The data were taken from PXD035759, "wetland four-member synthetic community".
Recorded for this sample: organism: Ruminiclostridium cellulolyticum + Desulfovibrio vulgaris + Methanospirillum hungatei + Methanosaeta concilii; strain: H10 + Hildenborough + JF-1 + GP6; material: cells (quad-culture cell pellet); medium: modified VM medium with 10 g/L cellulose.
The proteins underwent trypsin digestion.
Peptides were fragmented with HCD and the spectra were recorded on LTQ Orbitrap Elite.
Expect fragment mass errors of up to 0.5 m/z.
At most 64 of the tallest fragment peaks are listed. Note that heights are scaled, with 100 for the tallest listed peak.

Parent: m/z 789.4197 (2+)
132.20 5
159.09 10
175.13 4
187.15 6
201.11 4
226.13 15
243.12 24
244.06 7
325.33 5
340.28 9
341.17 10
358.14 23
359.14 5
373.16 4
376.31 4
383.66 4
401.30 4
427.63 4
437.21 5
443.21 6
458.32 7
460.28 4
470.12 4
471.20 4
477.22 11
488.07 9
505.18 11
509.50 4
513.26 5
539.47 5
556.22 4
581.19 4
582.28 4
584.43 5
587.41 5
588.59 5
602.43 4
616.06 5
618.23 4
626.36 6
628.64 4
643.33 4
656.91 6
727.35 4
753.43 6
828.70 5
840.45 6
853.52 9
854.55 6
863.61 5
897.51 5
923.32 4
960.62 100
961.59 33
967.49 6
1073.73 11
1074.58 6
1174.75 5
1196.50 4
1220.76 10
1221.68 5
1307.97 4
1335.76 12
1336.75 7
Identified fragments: {"y1": 175.13, "y4": 458.32, "y5": 587.41, "y7": 863.61, "y8": 960.62, "y9": 1073.73, "y10": 1220.76, "y11": 1335.76, "b2": 243.12, "b3": 358.14, "b4": 505.18, "b5": 618.23, "b2-17": 226.13, "b3-18": 340.28, "b3-17": 341.17, "b4-17": 488.07, "a4": 477.22, "b3 isotope": 359.14, "y8 isotope": 961.59, "y9 isotope": 1074.58, "y10 isotope": 1221.68, "y11 isotope": 1336.75}
Potential peptides: {"NQDFIPYLELAVR": "near certain"}
Formula: C73H112N18O21
Theoretical neutral mass: 1576.8249 Da
Matched intensity: 61%
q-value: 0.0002
Protein match: Transcriptional regulator, XRE family (Ccel_0958, B8I961)
Residues: 93-105
Species: Ruminiclostridium cellulolyticum
Precursor neutral mass: 1576.825 Da
Residues the ladder does not order: N1-Q2, Y7-L8, L10-V12